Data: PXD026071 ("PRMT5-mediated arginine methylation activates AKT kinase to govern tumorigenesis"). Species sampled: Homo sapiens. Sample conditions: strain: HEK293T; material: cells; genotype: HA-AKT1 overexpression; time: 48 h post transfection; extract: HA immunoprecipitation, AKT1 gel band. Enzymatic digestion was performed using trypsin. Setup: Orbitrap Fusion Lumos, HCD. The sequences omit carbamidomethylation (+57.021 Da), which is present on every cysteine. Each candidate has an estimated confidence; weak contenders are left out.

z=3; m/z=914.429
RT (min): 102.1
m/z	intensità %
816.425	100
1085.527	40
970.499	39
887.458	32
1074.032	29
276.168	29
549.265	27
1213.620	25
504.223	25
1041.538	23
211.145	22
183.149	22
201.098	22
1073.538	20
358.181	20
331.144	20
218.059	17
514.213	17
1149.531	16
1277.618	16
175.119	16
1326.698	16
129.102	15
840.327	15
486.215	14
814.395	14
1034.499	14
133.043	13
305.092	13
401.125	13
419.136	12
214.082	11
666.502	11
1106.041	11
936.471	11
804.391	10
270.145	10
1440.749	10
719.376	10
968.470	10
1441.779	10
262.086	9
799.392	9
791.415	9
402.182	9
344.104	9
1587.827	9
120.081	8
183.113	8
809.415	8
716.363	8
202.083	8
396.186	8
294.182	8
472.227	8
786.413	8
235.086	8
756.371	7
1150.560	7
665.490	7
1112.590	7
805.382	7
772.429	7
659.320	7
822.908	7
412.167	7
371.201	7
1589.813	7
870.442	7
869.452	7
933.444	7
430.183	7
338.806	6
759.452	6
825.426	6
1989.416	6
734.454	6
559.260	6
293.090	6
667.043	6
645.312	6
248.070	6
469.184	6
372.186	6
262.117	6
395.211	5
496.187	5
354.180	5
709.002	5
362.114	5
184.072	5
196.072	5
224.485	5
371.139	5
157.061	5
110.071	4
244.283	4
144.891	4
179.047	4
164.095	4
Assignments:
* 175.12 = y_1
* 276.17 = y_2
* 549.27 = y_5
* 719.38 = y_7
* 816.43 = y_8
* 887.46 = y_9
* 1034.50 = y_10
* 1149.53 = y_11
* 1277.62 = y_12
* 202.08 = b_3
* 362.11 = b_4
* 419.14 = b_5
* 799.39 = y_8-17
* 869.45 = y_9-18
* 870.44 = y_9-17
* 970.50 = y_10-64
* 1085.53 = y_11-64
* 1213.62 = y_12-64
* 1326.70 = y_13-64
* 1440.75 = y_14-64
* 1587.83 = y_15-64
* 184.07 = b_3-18
* 344.10 = b_4-18
* 401.13 = b_5-18
* 514.21 = b_6-18
* 305.09 = int(GSC)
* 331.14 = int(CGL)
* 358.18 = int(PLM[+15.9949])
* 472.23 = int(PLM[+15.9949]N)
* 496.19 = int(M[+15.9949]NSF)
* 559.26 = int(PLM[+15.9949]NS)
* 120.08 = immonium F
* 133.04 = immonium C(cam)
Best match: GGSCGLPLM[+15.9949]NSFNLKDM[+15.9949]APGLGSETR [probable, 90%]
Elemental formula: C113H185N33O40S3
Monoisotopic mass: 2740.2619 Da
Bond coverage: 12 of 25
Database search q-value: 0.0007
Protein: GATOR2 complex protein WDR24 (WDR24, Q96S15)
Position in protein: 474-499
Observed mass: 2740.265 Da
Order not shown by the fragments: G1-S3, L6-L14, G20-L21, G22-E24